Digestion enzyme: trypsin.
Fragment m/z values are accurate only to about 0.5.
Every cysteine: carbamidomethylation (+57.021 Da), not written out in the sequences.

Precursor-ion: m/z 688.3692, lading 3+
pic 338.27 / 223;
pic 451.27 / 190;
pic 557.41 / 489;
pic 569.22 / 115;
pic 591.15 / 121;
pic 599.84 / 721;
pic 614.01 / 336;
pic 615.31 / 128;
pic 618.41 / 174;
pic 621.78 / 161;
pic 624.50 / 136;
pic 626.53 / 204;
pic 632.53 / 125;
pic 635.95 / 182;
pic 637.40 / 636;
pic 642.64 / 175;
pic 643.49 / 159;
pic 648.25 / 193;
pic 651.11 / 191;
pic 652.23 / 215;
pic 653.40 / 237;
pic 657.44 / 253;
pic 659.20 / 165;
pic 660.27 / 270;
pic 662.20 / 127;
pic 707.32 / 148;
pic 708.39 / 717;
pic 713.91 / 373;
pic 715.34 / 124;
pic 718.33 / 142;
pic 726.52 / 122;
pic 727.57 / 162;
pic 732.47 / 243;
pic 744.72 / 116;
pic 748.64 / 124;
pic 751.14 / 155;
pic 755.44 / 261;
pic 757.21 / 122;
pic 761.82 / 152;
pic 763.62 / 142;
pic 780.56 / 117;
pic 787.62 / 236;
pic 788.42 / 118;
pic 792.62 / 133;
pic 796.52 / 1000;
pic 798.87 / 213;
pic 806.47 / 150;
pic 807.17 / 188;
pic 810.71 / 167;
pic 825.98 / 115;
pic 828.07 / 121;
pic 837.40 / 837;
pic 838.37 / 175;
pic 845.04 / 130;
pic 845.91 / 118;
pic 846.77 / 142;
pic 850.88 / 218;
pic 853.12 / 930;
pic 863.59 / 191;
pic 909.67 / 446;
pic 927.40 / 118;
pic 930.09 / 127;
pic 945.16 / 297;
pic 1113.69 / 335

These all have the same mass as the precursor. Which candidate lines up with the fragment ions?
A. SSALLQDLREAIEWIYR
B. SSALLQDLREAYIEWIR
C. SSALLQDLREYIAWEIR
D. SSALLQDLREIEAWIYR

(D)

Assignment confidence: 0.99
Identified fragments: 338.27 is y2, 451.27 is y3, 637.40 is y4, 708.39 is y5, 837.40 is y6, 618.41 is y9 2+, 732.47 is y11 2+, 796.52 is y12 2+, 853.12 is y13 2+, 909.67 is y14 2+, 715.34 is b7, 1113.69 is b10, 557.41 is b10 2+, 614.01 is b11 2+, 713.91 is b13 2+, 807.17 is b14 2+, 863.59 is b15 2+, 945.16 is y15 2+ or b16 2+, 838.37 is y6 13C